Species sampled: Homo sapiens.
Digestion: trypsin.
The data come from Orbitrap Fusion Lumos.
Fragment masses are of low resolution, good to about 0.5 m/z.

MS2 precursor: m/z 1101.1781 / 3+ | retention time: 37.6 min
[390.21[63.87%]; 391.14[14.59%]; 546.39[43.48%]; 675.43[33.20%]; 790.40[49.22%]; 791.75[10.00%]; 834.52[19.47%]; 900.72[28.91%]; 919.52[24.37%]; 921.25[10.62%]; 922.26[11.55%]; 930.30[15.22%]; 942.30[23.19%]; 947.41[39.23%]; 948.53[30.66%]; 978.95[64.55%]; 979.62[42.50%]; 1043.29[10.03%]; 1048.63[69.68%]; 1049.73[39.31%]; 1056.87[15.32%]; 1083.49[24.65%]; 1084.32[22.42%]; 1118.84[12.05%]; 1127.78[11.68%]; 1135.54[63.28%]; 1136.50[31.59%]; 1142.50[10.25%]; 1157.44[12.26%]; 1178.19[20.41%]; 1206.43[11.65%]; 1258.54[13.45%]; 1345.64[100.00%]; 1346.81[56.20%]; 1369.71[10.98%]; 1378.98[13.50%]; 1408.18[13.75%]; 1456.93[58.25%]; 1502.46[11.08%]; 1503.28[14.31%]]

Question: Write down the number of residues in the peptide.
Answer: The peptide has 27 residues.

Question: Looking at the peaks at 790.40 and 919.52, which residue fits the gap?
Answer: For a gap of 129.12, the match is glutamate (E), with residue mass 129.04.

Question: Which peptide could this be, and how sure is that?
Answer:
* [TMT6plex]-VLDNYLTSPLPEEVDETS[Phospho]AEDEGVSQR [highly likely]
* [TMT6plex]-VLDNYLTSPLPEEVDET[Phospho]SAEDEGVSQR [less likely]
The doubt is over which residue is modified.

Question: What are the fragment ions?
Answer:
b10: 1345.64
b7: 1048.63
y17^2+: 978.95
y3: 390.21
b8: 1135.54
b24^2+: 1456.93
b10 iso1: 1346.81
y7: 790.40
y5: 546.39
b7 iso1: 1049.73
b6: 947.41
y6: 675.43
b8 iso1: 1136.50
b14^2+: 900.72
y8: 919.52
y21^2+: 1178.19
b5: 834.52
y16^2+ or y17-98^2+: 930.30
y3 iso1: 391.14
b22^2+: 1378.98
y11: 1258.54
y10: 1157.44
y20^2+: 1127.78
y13: 1502.46
b22-18^2+ or y12-18: 1369.71

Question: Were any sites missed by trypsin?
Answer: Count: 0.

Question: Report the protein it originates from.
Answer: Chloride intracellular channel protein 1 (CLIC1, O00299), residues 139 to 165.